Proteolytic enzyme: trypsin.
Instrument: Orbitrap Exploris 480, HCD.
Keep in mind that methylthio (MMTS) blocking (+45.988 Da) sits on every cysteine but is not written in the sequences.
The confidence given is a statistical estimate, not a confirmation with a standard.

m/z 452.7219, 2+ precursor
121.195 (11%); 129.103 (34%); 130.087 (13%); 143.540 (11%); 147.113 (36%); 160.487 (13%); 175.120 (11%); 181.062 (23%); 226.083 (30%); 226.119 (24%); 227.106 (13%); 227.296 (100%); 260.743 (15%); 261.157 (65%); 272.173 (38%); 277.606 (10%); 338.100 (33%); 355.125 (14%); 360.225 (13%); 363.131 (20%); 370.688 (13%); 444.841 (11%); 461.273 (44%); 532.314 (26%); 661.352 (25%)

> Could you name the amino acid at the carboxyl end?
Lysine, K.

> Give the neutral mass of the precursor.
First m/z − 1.00728, then × 2: 903.429 Da.

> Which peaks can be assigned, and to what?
[(261.157, "y2"), (461.273, "y4"), (147.113, "y1"), (129.103, "y1-H2O"), (226.083, "b2-H2O"), (532.314, "y5"), (661.352, "y6"), (355.125, "b3-H2O"), (360.225, "y3"), (130.087, "y1-NH3")]

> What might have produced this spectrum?
ENEATVNK - secure

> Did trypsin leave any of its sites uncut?
None.